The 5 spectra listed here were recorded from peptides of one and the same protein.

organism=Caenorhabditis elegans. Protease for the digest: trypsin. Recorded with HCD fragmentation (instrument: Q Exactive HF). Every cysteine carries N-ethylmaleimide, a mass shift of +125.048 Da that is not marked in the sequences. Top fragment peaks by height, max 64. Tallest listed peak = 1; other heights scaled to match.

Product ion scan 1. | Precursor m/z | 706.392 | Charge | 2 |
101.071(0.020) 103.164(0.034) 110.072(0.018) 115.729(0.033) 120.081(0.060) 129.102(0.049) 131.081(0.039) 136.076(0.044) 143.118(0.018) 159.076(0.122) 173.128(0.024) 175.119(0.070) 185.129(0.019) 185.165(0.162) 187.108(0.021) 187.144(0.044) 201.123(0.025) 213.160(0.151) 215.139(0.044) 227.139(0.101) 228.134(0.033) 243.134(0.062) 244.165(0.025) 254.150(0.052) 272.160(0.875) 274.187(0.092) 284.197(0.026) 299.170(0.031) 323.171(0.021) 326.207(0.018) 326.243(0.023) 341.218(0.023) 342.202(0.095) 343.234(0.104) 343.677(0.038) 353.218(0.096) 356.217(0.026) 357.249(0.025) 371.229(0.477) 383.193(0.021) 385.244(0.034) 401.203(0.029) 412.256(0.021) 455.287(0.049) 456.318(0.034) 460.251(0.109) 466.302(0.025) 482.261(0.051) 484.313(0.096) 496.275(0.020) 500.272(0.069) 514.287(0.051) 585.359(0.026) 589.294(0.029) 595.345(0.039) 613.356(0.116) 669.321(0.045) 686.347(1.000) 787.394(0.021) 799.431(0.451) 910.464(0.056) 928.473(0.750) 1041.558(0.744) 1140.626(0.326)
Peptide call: SAIVIELPEGEVR (almost certain, 99%)
Labelled peaks:
a2	131.081
b2	159.076
y1	175.119
internal-AI	185.129
internal-IV-CO	185.165
internal-IV	213.160
internal-IE-CO	215.139
internal-IE	243.134
a3	244.165
b3-H2O	254.150
b3	272.160
y2	274.187
internal-AIV	284.197
internal-IVI	326.243
internal-VIE	342.202
a4	343.234
y6²⁺	343.677
b4-H2O	353.218
internal-IEL	356.217
b4	371.229
internal-IVIE	455.287
a5	456.318
y4	460.251
b5-H2O	466.302
b5	484.313
a6	585.359
y5	589.294
b6-H2O	595.345
b6	613.356
y6-NH3	669.321
y6	686.347
y7	799.431
y8-H2O	910.464
y8	928.473
y9	1041.558
y10	1140.626

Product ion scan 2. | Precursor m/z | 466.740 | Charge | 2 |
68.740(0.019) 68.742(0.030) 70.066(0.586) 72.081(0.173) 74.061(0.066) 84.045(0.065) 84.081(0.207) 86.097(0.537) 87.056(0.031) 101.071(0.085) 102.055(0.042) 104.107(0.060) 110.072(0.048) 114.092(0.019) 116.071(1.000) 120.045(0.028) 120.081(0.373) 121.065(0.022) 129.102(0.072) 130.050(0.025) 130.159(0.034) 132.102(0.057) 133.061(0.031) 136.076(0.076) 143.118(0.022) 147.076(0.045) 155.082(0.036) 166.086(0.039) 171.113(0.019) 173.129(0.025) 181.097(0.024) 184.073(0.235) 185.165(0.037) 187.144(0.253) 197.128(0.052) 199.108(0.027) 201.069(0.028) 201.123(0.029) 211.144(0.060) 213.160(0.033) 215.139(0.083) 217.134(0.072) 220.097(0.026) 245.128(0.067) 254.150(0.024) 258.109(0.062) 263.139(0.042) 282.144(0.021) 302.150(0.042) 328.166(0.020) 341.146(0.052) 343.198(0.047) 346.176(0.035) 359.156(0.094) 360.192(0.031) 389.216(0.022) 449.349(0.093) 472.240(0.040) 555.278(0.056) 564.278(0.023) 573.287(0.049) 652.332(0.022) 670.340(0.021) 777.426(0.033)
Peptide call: TIQETPFP (almost certain, 99%)
Labelled peaks:
imm P	70.066
a1	74.061
imm E-H2O	84.045
imm L/I	86.097
imm Q	101.071
imm E	102.055
y1	116.071
imm F	120.081
internal-TP-CO	171.113
internal-TP-H2O	181.097
a2	187.144
b2-H2O	197.128
internal-TP	199.108
b2	215.139
y2-H2O	245.128
internal-QE	258.109
y2	263.139
internal-TPF-H2O	328.166
internal-QET-H2O	341.146
b3	343.198
internal-TPF	346.176
internal-QET	359.156
y3	360.192
b4	472.240
b5-H2O	555.278
b5	573.287
b6-H2O	652.332
b6	670.340

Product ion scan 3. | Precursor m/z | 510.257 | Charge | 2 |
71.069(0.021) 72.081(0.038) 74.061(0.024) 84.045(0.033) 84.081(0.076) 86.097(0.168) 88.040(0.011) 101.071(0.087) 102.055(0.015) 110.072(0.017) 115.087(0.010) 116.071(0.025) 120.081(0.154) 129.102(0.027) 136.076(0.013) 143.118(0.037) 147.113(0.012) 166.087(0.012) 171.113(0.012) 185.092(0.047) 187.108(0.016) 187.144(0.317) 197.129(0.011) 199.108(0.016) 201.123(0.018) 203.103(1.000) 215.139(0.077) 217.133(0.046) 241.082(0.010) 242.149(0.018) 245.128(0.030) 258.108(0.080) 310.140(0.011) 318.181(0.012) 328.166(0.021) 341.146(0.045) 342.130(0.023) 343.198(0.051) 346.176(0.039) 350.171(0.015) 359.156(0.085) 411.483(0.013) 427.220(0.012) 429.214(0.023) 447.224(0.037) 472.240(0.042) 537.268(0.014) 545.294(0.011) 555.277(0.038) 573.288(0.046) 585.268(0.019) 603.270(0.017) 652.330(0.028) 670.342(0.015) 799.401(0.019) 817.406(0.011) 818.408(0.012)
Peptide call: TIQETPFPS (almost certain, 99%)
Labelled peaks:
a1	74.061
imm E-H2O	84.045
imm L/I	86.097
y1-H2O	88.040
imm Q	101.071
imm E	102.055
imm F	120.081
internal-TP-CO	171.113
y2-H2O	185.092
a2	187.144
b2-H2O	197.129
internal-TP	199.108
y2	203.103
b2	215.139
internal-PF-CO	217.133
internal-IQ	242.149
internal-PF	245.128
internal-QE	258.108
internal-TPF-H2O	328.166
internal-QET-H2O	341.146
b3	343.198
internal-TPF	346.176
y3	350.171
internal-QET	359.156
y4-H2O	429.214
y4	447.224
b4	472.240
a5	545.294
b5-H2O	555.277
b5	573.288
b6-H2O	652.330
b6	670.342
b7-H2O	799.401
b7	817.406
b7 iso1	818.408

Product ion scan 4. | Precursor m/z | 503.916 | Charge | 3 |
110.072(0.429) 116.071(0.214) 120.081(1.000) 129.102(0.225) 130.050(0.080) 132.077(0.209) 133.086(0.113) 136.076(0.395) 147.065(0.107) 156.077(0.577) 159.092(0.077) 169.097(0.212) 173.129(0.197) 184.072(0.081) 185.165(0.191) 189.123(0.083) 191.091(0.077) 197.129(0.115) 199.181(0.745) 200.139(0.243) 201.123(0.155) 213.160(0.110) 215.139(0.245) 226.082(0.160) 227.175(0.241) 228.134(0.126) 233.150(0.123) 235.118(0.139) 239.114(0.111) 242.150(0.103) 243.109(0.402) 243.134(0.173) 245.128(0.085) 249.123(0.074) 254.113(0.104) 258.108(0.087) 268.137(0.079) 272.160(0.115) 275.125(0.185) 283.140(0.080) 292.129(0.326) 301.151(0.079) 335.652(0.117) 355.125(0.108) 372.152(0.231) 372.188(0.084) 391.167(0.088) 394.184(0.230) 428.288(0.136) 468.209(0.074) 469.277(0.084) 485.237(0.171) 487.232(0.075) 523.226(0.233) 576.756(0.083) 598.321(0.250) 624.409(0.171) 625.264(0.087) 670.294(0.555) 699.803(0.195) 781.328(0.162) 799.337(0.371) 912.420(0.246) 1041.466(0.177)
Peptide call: LLNQELEFETHH (almost certain, 99%)
Labelled peaks:
imm H	110.072
imm F	120.081
y1	156.077
a2	199.181
internal-LN-CO	200.139
internal-EL-CO	215.139
b2	227.175
internal-LN	228.134
internal-TH	239.114
internal-NQ	243.109
internal-EL	243.134
internal-QE	258.108
y2-H2O	275.125
y5²⁺	335.652
internal-NQE	372.152
y6-H2O²⁺	391.167
y3	394.184
b4	469.277
internal-LNQE	485.237
y4	523.226
y9-NH3²⁺	576.756
b5	598.321
y5	670.294
y6-H2O	781.328
y6	799.337
y7	912.420
y8	1041.466

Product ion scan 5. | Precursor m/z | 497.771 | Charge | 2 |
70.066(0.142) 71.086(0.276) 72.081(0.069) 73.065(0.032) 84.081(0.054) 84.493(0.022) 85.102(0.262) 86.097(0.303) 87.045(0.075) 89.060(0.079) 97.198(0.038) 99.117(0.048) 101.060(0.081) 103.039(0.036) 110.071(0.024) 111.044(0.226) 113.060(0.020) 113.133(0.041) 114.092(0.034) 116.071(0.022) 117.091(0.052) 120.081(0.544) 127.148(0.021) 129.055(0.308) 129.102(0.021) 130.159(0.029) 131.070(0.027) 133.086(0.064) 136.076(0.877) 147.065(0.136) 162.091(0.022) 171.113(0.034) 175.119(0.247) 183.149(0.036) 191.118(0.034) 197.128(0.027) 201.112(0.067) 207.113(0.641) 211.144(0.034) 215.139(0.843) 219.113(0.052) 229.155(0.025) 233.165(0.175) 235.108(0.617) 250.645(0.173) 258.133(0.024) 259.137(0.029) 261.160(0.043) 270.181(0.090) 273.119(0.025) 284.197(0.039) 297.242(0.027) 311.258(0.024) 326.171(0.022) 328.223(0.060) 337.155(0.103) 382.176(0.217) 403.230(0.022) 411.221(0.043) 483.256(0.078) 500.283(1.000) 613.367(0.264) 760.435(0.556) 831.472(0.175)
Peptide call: YAFLPIDR (almost certain, 99%)
Labelled peaks:
imm P	70.066
imm L/I	86.097
imm F	120.081
imm Y	136.076
y1	175.119
internal-LP-CO	183.149
internal-AF-CO	191.118
a2	207.113
internal-LP	211.144
internal-AF	219.113
internal-FL-CO	233.165
b2	235.108
y4²⁺	250.645
internal-FL	261.160
y2-NH3	273.119
internal-PID	326.171
b3	382.176
y3	403.230
y4-NH3	483.256
y4	500.283
y5	613.367
y6	760.435
y7	831.472

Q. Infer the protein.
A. Vitellogenin-2 (vit-2, P05690).